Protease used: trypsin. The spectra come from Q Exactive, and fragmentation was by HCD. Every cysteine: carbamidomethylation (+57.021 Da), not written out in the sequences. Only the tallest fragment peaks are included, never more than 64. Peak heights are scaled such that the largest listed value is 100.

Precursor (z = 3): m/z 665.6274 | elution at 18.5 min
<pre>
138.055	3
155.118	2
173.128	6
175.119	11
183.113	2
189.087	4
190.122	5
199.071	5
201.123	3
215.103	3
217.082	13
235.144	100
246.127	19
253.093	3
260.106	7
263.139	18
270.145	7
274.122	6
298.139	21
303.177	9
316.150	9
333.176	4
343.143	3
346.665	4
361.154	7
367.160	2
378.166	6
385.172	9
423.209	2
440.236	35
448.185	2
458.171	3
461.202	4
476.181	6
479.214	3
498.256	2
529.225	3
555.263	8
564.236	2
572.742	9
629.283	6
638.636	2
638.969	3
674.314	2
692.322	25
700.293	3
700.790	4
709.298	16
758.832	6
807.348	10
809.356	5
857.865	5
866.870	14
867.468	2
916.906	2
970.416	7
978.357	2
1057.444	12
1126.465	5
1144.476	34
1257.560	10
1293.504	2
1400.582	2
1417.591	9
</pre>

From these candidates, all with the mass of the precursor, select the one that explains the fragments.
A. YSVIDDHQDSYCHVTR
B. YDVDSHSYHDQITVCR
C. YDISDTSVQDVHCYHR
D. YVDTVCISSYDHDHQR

D
How many b and y ions does each candidate match? 3 for A, 3 for B, 3 for C and 22 for D.

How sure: very high, 99%
Peaks accounted for: y1 +R at 175.12, y2 +Q at 303.18, y3 +H at 440.24, y4 +D at 555.26, y5 +H at 692.32, y5++ at 346.67, y6 +D at 807.35, y7 +Y at 970.42, y8 +S at 1057.44, y8++ at 529.23, y9 +S at 1144.48, y9++ at 572.74, y10 +I at 1257.56, y10++ at 629.28, y11 +C at 1417.59, y11++ at 709.30, y12++ +V at 758.83, y13++ +T at 809.36, y14++ +D at 866.87, b2 +YV at 263.14, b3 +D at 378.17, b4 +T at 479.21, y3-NH3 at 423.21, y5-H2O at 674.31, y9-H2O at 1126.47, y11-H2O++ at 700.29, y11-NH3++ at 700.79, y14-H2O++ at 857.87, b4-H2O at 461.20, a2 at 235.14, int. TV-CO at 173.13, int. TV-H2O at 183.11, int. DT-CO at 189.09, int. DT-H2O at 199.07, int. TV at 201.12, int. VD at 215.10, int. DT at 217.08, int. CI-CO at 246.13, int. DH at 253.09, int. VC at 260.11, int. CI at 274.12, int. VDT-H2O at 298.14, int. VDT at 316.15, int. TVC-H2O at 343.14, int. TVC at 361.15, int. CISS at 448.19, int. DTVC at 476.18